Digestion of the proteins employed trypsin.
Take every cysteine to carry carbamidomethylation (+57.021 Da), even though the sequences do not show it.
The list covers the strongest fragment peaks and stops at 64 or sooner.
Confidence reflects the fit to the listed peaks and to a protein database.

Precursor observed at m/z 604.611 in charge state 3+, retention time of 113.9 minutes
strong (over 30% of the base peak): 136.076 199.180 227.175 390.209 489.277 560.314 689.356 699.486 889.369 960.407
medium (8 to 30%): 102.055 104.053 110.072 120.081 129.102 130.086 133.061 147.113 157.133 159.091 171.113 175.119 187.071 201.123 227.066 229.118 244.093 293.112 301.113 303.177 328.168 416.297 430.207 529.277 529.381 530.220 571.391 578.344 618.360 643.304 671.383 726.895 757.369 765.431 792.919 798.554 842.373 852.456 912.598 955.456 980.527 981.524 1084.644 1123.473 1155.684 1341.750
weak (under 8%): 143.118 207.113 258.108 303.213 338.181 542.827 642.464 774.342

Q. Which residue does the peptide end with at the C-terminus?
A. Arginine, i.e. R.

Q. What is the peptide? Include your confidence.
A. EREDLMDAYEAVSGAR [0.99]

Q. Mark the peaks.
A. 102.055 = a1, 104.053 = immonium M, 136.076 = immonium Y, 175.119 = y1, 303.177 = y3, 390.209 = y4, 489.277 = y5, 530.220 = b4, 560.314 = y6, 643.304 = b5, 689.356 = y7, 774.342 = b6, 889.369 = b7, 960.407 = b8, 1123.473 = b9

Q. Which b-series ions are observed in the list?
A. b4, b5, b6, b7, b8 and b9.

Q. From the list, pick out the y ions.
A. y1, y3, y4, y5, y6 and y7.

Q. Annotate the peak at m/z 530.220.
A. Ion: b4. m/z: 530.220. Corresponds to the first 4 residues (ERED), charge 1+.

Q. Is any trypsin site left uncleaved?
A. 1, namely after R2.